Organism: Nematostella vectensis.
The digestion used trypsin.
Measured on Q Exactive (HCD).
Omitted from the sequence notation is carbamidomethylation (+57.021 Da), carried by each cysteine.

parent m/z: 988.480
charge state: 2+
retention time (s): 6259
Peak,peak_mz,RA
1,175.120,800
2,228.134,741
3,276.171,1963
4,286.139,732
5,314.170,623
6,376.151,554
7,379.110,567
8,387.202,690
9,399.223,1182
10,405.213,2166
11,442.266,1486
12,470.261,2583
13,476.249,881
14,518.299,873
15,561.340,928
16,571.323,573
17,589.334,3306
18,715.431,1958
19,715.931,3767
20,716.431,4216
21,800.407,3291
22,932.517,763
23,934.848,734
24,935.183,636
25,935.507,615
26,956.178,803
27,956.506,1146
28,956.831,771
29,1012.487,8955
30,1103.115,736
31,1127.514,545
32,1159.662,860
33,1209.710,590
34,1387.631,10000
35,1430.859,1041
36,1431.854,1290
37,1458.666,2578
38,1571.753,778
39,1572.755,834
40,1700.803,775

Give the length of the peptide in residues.
The peptide is 15 residues long.

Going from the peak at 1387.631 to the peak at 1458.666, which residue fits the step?
That is a gap of 71.035, so it matches alanine (A) (residue mass 71.037).

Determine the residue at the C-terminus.
Arginine, R.

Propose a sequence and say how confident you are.
FKELAPYDPDWYYIR (almost certain)

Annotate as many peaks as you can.
175.120 y1, 276.171 b2, 314.170 ELA internal, 376.151 PYD internal, 387.202 b3-H2O, 405.213 b3, 442.266 KELA internal, 518.299 b4, 561.340 a5, 571.323 b5-H2O, 589.334 b5, 800.407 y5, 1012.487 y7, 1127.514 y8, 1387.631 y10, 1458.666 y11, 1571.753 y12, 1572.755 y12 13C, 1700.803 y13

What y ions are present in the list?
y1, y5, y7, y8, y10, y11, y12 and y13.